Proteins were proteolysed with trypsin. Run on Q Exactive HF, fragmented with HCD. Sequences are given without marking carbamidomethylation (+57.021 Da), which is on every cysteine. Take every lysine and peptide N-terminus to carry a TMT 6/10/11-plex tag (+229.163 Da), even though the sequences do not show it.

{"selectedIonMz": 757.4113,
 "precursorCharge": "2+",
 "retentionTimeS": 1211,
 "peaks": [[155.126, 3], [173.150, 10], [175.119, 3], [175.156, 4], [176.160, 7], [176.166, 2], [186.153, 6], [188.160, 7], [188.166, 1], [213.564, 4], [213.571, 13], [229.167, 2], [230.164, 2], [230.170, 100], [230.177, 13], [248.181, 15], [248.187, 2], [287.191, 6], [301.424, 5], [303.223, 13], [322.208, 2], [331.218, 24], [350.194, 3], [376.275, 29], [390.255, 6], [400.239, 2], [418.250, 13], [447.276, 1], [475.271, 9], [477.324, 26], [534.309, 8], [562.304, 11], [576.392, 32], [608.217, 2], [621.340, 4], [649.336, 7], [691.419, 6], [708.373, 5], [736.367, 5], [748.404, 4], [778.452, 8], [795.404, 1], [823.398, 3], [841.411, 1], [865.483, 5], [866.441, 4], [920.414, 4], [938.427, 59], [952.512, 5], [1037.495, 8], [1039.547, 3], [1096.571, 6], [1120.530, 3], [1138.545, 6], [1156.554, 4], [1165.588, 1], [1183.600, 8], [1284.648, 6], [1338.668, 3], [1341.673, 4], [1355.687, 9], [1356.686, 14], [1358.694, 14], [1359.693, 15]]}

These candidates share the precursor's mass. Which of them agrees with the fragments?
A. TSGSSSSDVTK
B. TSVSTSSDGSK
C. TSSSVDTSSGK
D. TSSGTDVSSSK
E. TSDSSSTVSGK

A, peptide TSGSSSSDVTK.

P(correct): 0.99
Peak labels:
230.170	cleaved tag
303.223	a(1)
331.218	b(1)
376.275	y(1)
390.255	a(2)
400.239	b(2)-H2O
418.250	b(2)
447.276	a(3)
475.271	b(3)
477.324	y(2)
534.309	a(4)
562.304	b(4)
576.392	y(3)
621.340	a(5)
649.336	b(5)
691.419	y(4)
708.373	a(6)
736.367	b(6)
748.404	p-H2O 2+
778.452	y(5)
795.404	a(7)
823.398	b(7)
865.483	y(6)
920.414	b(8)-H2O
938.427	b(8)
952.512	y(7)
1037.495	b(9)
1039.547	y(8)
1096.571	y(9)
1120.530	b(10)-H2O
1138.545	b(10)
1165.588	y(10)-H2O
1183.600	y(10)